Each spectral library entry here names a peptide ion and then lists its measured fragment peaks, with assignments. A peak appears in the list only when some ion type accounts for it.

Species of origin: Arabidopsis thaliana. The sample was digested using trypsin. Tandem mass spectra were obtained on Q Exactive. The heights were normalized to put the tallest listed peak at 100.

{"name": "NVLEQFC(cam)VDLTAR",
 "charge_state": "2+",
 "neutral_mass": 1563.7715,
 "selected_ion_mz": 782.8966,
 "peaks": [
  {"mz": 460.291, "intensity": 12, "label": "y4"},
  {"mz": 546.272, "intensity": 6, "label": "y9-H2O++"},
  {"mz": 575.318, "intensity": 14, "label": "y5"},
  {"mz": 674.390, "intensity": 10, "label": "y6"},
  {"mz": 731.370, "intensity": 2, "label": "b6"},
  {"mz": 834.417, "intensity": 39, "label": "y7"},
  {"mz": 981.487, "intensity": 64, "label": "y8"},
  {"mz": 1092.521, "intensity": 18, "label": "y9-NH3"},
  {"mz": 1109.546, "intensity": 65, "label": "y9"},
  {"mz": 1220.575, "intensity": 12, "label": "y10-H2O"},
  {"mz": 1238.588, "intensity": 100, "label": "y10"},
  {"mz": 1351.675, "intensity": 92, "label": "y11"}
]}
Estimated probability: 0.99